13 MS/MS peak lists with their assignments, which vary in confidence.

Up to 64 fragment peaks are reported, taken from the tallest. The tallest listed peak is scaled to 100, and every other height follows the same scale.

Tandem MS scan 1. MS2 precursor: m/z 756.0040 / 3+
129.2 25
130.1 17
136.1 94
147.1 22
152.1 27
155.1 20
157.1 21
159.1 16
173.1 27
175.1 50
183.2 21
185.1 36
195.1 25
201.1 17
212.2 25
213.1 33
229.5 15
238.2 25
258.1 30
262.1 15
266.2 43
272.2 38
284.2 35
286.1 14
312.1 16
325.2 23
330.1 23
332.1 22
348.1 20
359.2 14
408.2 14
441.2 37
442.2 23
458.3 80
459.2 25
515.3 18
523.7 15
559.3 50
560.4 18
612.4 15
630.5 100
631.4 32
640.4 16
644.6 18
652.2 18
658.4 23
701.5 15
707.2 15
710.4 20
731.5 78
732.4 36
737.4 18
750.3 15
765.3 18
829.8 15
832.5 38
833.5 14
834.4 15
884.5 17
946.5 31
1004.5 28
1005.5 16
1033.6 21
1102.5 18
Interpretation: not identified
Observed mass: 2264.990 Da

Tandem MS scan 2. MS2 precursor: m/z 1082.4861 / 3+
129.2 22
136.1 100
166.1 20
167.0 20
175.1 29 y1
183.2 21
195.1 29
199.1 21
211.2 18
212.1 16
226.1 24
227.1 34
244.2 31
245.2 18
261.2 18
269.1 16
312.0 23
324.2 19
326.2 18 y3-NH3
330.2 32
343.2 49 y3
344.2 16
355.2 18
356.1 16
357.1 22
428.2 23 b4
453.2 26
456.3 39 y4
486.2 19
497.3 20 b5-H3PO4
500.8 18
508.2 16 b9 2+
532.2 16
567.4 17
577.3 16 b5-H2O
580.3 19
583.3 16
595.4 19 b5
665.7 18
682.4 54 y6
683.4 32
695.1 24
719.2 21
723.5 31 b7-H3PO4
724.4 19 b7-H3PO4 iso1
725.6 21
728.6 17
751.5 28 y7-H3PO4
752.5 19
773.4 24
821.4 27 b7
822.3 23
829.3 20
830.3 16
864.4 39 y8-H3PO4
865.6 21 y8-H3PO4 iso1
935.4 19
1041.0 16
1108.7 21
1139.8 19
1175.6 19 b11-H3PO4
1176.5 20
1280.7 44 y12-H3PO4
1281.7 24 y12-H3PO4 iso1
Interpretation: KLEGS[Phospho]PEPPEEPGPNTQGDMLLS[Phospho]PELPAR, 99%
Calculated monoisotopic mass: 3244.4400 Da | Precursor mass error: -1.1 ppm | Bonds covered: 8 of 28 | Observed mass: 3244.436 Da

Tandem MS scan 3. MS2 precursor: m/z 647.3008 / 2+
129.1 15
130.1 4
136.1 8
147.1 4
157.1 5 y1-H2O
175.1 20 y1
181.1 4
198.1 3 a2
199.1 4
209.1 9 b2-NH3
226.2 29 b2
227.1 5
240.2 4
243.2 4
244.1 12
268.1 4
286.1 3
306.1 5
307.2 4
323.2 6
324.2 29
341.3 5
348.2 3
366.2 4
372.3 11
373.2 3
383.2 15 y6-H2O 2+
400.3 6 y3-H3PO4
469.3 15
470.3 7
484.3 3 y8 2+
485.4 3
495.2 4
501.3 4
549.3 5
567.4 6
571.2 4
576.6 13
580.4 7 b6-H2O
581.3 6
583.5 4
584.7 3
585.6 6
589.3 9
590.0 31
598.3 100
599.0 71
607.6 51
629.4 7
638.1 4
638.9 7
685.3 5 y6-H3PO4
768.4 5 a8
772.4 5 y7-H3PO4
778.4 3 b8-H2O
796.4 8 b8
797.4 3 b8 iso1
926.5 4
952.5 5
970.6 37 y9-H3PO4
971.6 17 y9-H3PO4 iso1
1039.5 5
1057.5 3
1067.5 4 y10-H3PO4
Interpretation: QPTPSSTPS[Phospho]RR, 80%; else QPTPSST[Phospho]PSRR, 5%; else RS[Phospho]PTSSPTPQR, 5%
Observed mass: 1292.587 Da

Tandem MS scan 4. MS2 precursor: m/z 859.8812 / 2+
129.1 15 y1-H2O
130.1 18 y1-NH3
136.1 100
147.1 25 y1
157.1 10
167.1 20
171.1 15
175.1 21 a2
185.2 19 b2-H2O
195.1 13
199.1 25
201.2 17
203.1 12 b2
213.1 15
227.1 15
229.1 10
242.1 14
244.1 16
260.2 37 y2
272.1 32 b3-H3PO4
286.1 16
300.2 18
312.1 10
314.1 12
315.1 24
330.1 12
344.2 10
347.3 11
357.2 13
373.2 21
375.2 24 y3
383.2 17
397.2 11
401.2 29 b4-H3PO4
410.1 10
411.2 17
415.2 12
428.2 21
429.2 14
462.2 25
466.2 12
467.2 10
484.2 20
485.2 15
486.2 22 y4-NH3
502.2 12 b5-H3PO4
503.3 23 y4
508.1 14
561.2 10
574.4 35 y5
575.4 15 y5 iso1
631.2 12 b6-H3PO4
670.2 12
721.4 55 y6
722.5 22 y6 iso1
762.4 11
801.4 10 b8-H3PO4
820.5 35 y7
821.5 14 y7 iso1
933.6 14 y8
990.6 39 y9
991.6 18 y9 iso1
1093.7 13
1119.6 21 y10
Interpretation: SDS[Phospho]ETEGLVFAQDLK, 70%; else SDSET[Phospho]EGLVFAQDLK, 20%; else S[Phospho]DSETEGLVFAQDLK, 5%
Observed mass: 1717.748 Da

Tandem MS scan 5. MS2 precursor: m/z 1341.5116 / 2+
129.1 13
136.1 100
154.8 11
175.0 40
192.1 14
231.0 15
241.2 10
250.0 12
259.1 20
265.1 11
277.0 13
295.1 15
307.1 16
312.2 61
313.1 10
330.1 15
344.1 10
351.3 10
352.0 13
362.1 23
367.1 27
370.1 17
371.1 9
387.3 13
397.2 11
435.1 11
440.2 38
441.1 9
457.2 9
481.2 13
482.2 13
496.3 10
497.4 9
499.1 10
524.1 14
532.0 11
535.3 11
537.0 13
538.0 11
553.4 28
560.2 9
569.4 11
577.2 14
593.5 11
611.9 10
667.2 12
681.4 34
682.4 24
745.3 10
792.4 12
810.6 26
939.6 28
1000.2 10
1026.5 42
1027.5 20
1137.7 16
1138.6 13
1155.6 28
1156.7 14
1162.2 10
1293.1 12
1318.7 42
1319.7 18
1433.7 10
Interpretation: not identified
Observed mass: 2681.009 Da

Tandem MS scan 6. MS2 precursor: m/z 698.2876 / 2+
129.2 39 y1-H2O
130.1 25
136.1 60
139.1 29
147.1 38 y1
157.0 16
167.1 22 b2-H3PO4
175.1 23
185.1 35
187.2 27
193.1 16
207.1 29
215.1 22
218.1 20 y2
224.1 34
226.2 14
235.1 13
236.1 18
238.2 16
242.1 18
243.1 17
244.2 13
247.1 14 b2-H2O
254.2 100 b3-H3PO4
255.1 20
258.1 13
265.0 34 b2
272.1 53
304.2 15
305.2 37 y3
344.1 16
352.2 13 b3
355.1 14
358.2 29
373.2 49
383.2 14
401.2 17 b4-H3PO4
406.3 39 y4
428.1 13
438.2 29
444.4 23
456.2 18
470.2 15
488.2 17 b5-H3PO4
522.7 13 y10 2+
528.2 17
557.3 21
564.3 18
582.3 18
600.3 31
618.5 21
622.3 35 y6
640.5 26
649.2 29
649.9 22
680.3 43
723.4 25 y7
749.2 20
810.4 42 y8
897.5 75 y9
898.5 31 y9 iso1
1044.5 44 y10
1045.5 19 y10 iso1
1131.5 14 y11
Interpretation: S[Phospho]PSFSSTSETSAK, 98%
Calculated monoisotopic mass: 1394.5603 Da | Precursor mass error: +0.3 ppm | Bonds covered: 10 of 12 | Observed mass: 1394.561 Da

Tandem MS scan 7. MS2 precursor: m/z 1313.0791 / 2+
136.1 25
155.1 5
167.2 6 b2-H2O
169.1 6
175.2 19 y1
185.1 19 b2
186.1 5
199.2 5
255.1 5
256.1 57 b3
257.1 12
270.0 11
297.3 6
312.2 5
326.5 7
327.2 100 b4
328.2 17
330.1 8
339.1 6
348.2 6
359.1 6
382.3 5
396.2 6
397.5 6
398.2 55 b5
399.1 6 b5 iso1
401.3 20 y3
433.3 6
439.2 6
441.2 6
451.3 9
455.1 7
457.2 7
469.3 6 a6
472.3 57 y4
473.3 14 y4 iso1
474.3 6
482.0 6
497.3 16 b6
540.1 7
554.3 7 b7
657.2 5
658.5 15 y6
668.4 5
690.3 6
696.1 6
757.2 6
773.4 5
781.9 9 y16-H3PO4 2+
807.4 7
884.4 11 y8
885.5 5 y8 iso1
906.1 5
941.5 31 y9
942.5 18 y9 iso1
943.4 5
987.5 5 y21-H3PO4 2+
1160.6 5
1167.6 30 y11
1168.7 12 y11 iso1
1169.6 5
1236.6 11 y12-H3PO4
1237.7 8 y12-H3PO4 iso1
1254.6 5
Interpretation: [Acetyl]-AAAAAVGPGLGSGPGDS[Phospho]PEGPEADAPER, 70%; else [Acetyl]-AAAAAVGPGLGS[Phospho]GPGDSPEGPEADAPER, 25%
Observed mass: 2624.144 Da

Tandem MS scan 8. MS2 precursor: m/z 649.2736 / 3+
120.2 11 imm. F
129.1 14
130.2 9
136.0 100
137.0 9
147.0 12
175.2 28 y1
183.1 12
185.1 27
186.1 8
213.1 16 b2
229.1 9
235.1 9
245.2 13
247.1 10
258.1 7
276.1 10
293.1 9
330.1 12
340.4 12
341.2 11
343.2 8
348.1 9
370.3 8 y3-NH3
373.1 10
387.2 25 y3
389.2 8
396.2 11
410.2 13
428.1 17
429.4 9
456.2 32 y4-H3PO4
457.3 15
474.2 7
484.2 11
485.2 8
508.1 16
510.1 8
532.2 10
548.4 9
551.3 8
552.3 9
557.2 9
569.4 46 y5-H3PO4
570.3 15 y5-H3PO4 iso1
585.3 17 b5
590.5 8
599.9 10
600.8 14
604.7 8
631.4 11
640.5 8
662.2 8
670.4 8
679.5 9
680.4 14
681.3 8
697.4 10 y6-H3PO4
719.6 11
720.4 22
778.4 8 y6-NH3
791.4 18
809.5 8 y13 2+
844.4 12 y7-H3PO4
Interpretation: IVDEQGDMDFQIS[Phospho]PDR at M+1, 99%
Calculated monoisotopic mass: 1943.7972 Da | Bonds covered: 5 of 15 | Observed mass: 1944.799 Da (M+1 peak)

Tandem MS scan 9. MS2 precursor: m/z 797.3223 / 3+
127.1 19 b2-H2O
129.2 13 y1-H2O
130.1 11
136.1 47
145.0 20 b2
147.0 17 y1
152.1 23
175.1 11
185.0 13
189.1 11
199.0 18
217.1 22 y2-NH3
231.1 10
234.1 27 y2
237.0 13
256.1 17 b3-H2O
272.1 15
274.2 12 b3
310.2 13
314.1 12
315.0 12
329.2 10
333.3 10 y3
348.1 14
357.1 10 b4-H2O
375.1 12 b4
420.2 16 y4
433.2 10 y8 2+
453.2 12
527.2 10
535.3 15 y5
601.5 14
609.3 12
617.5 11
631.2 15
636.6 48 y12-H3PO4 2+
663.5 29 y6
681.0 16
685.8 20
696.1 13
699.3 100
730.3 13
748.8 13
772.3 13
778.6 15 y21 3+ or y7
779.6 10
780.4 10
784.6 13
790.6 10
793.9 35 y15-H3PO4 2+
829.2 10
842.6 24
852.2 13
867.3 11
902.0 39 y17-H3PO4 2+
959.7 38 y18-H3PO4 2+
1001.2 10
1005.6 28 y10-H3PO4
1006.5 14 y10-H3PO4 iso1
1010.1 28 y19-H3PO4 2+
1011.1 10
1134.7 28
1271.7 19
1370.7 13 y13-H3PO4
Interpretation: GSETDTDSEVHES[Phospho]ASDKDSVSK, 55%; else GSETDTDSEVHESAS[Phospho]DKDSVSK, 45%
Observed mass: 2388.945 Da

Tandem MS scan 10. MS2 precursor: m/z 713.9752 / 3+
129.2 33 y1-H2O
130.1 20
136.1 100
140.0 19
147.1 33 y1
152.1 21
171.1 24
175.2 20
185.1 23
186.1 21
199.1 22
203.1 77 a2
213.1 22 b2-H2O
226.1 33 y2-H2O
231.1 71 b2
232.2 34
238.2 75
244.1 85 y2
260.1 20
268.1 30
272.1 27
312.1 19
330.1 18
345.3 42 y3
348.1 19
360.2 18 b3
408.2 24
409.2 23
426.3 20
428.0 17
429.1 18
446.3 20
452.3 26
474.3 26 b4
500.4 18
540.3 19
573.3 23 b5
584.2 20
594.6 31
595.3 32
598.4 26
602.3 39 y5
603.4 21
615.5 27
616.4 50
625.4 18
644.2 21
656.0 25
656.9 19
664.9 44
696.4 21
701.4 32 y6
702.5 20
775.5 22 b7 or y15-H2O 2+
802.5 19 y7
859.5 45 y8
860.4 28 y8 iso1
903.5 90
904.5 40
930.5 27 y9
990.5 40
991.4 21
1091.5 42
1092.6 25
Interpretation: TEENVSDGS[Phospho]PNAGTVEQTPK, 85%; else TEENVS[Phospho]DGSPNAGTVEQTPK, 10%
Calculated monoisotopic mass: 2138.9005 Da | Precursor mass error: +1.5 ppm | Bonds covered: 12 of 19 | Observed mass: 2138.904 Da

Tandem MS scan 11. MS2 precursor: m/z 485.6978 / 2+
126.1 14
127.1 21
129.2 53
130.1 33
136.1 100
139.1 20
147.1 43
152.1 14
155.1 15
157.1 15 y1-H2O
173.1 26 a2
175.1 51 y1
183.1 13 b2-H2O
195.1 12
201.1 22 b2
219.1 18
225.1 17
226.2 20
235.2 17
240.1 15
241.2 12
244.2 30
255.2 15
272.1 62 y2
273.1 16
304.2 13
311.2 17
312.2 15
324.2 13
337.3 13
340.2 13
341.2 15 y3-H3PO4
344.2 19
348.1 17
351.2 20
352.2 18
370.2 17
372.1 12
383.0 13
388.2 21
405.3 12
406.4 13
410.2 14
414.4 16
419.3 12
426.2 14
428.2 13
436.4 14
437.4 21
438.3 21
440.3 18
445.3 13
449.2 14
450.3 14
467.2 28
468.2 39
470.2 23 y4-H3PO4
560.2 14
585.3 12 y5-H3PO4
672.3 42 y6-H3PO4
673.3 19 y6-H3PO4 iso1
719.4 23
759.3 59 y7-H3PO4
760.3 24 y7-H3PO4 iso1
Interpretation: ISSDES[Phospho]PR, 99%
Calculated monoisotopic mass: 969.3805 Da | Precursor mass error: +0.6 ppm | Bonds covered: 3 of 7 | Observed mass: 969.381 Da

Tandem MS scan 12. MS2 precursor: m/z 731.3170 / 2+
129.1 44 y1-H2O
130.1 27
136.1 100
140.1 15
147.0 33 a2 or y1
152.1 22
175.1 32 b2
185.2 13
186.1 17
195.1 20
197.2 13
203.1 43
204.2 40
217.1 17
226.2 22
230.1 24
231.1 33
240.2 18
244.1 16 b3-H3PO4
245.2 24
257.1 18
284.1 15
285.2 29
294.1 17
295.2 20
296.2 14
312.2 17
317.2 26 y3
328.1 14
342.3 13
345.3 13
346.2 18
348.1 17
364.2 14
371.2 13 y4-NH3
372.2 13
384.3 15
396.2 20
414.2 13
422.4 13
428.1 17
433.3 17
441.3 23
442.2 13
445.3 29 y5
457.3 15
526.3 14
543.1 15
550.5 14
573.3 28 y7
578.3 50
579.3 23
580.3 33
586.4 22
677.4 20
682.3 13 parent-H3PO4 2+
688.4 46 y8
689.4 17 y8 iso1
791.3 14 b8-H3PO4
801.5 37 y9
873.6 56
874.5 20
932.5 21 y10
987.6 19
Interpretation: SSS[Phospho]STMLDGAGALGK, 50%; else SSSS[Phospho]TMLDGAGALGK, 25%; else S[Phospho]SSSTMLDGAGALGK, 10%; else SS[Phospho]SSTMLDGAGALGK, 10%
Observed mass: 1460.619 Da

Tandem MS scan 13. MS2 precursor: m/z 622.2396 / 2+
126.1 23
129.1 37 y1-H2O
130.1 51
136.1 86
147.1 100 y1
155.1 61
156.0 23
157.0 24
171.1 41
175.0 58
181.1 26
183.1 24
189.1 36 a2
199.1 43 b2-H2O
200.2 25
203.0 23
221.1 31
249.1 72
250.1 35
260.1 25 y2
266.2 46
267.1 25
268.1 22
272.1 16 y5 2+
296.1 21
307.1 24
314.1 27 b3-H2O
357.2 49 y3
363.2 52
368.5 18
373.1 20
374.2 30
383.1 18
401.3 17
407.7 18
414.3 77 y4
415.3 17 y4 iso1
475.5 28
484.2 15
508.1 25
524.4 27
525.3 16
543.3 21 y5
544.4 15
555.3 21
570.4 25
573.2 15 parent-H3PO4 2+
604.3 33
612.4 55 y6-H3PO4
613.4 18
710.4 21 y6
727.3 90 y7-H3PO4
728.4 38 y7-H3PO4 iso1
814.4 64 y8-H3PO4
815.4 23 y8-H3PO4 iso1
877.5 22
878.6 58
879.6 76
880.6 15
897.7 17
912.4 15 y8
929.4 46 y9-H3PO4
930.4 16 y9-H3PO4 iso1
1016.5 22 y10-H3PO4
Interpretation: ESDSDS[Phospho]EGPIK, 98%
Calculated monoisotopic mass: 1242.4653 Da | Precursor mass error: -0.5 ppm | Bonds covered: 7 of 10 | Observed mass: 1242.465 Da

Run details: The sample analysed here came from Mus musculus. The measurements were made on Orbitrap Fusion Lumos. Fragment tolerance: 0.5 m/z.